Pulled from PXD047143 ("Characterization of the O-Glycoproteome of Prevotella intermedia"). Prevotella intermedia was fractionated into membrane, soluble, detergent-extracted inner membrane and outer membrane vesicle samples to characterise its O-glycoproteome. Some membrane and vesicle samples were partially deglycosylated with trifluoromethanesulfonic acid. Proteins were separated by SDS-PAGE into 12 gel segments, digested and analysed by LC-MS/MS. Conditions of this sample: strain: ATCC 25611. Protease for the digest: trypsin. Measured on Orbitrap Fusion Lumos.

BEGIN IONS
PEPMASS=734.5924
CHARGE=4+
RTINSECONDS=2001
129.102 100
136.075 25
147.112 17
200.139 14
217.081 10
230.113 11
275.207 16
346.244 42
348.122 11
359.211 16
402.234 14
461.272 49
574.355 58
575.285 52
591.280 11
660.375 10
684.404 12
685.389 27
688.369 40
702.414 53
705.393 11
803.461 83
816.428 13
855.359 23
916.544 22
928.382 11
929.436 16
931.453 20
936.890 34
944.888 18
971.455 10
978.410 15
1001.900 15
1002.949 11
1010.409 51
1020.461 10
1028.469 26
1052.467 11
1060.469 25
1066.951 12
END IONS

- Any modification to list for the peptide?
  Yes, modified as follows: oxidation on M9 and oxidation on M16.

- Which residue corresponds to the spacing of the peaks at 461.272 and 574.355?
  Between the peaks lies a gap of 113.083, matching leucine or isoleucine (L/I), for which the residue mass is 113.084.

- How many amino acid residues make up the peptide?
  Its length is 24 residues.

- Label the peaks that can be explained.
  y1-H2O 129.10
imm(Y) 136.08
y1 147.11
int(AK) 200.14
int(SE) 217.08
int(TQ) 230.11
y2 275.21
y3 346.24
int(MSE) 348.12
b3 359.21
y7^2 402.23
y4 461.27
y5 574.36
b5 575.29
a6 660.38
y6-H2O 684.40
y6-NH3 685.39
b6 688.37
y6 702.41
y7 803.46
b7 816.43
b14^2 855.36
y8 916.54
b15-NH3^2 928.38
y15^2 929.44
b8 931.45
b15^2 936.89
b16-NH3^2 1001.90
y16^2 1002.95
b16^2 1010.41
y17-CH4SO^2 1028.47
y17^2 1060.47
b17^2 1066.95

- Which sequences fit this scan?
  KVMSELQDM[+15.9949]DESHYYM[+15.9949]ITQLDAKK (prob. 99%)

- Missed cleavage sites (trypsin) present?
  The missed-cleavage count is 2, with no cut after K1 and K23.